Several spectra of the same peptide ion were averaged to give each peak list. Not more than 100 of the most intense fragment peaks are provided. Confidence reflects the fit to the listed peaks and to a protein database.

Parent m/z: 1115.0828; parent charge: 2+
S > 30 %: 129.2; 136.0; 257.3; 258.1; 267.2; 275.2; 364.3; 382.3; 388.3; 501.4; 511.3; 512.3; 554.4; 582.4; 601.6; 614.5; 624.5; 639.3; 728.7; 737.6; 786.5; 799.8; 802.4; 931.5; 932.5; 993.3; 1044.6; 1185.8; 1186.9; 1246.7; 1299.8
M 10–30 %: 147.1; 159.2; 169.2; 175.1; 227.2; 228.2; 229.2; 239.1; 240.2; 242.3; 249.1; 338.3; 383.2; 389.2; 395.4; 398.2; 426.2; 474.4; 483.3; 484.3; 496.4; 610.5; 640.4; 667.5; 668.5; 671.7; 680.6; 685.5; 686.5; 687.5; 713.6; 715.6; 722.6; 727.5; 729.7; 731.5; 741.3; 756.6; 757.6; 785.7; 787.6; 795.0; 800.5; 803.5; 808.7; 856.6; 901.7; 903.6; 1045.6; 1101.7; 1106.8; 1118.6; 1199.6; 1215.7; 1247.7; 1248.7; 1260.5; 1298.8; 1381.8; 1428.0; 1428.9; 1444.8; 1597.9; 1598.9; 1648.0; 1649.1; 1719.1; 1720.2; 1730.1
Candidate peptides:
1. LMHEAGYELGNLDATLILQK - 99%
Modifications: none
Chemical formula: C99H161N25O31S
Calculated monoisotopic mass: 2228.1511 Da
Matched intensity: 52%
Bonds covered: 18 of 19
Order not shown by the fragments: L1-M2
Ion assignments:
y1-H2O: 129.2
Imm-Y: 136.0
y1: 147.1
b2-H2O: 227.2
y2-H2O: 257.3
y2: 275.2
b3-H2O: 364.3
b3: 382.3
b3 iso1: 383.2
y3: 388.3
y3 iso1: 389.2
a4: 483.3
y4: 501.4
b4: 511.3
b5: 582.4
y5: 614.5
b6: 639.3
b6 iso1: 640.4
y6: 715.6
b13²⁺: 722.6
y7: 786.5
b7: 802.4
b7 iso1: 803.5
b15²⁺: 808.7
y8: 901.7
b8: 931.5
b8 iso1: 932.5
y18²⁺: 993.3
b9: 1044.6
b9 iso1: 1045.6
b10: 1101.7
y11: 1185.8
y11 iso1: 1186.9
b11: 1215.7
y12: 1298.8
y13: 1428.0
y13 iso1: 1428.9
b15-H2O: 1597.9
b15-H2O iso1: 1598.9
y15: 1648.0
y15 iso1: 1649.1
y16: 1719.1
y16 iso1: 1720.2

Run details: The sample material stems from Zea mays. Which fragmentation method? HCD. Expect fragment mass errors of up to 0.5 m/z.